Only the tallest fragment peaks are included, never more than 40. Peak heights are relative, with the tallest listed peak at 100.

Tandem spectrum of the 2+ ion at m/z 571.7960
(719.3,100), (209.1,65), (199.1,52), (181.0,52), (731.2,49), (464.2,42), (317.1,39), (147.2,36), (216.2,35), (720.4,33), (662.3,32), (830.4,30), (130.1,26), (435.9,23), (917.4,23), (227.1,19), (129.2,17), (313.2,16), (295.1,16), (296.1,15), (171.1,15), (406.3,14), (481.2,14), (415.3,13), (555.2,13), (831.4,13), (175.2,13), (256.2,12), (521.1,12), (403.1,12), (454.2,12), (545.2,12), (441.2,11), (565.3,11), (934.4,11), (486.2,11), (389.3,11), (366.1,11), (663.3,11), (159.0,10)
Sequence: (-17.03)-QPSQGPTFGIK (99%)
Modified residues: ammonia loss on the N-terminus; Formula: C52H79N13O16; Calculated monoisotopic mass: 1141.5768 Da; Mass error: +0.6 ppm; Share of listed intensity explained: 60%; Backbone bonds with an ion: 7 of 10; Protein match: C-1-tetrahydrofolate synthase, cytoplasmic (Mthfd1, P27653); Location: 411-421; Order not shown by the fragments: Q1-P2, T7-F8, G9-I10
Peak identities: y1 at 147.2 | y3 at 317.1 | y5 at 565.3 | y6 at 662.3 | y7 at 719.3 | y9 at 934.4 | b2 at 209.1 | b3 at 296.1 | b5 at 481.2 | y1-18 at 129.2 | y1-17 at 130.1 | y8-17 at 830.4 | y8-18^2 at 415.3 | b4-18 at 406.3 | a2 at 181.0 | y4 or b5-17 at 464.2 | y6 M+1 at 663.3 | y7 M+1 at 720.4 | y8-17 M+1 at 831.4

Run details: The specimen is from Rattus norvegicus. The sample: strain: Sprague Dawley; material: ventral tegmental area tissue; extract: RIPA lysate, SDS-PAGE in-gel trypsin digest. Instrument used: Orbitrap Fusion Lumos. Fragments were measured at unit resolution, so match them within 0.5 m/z.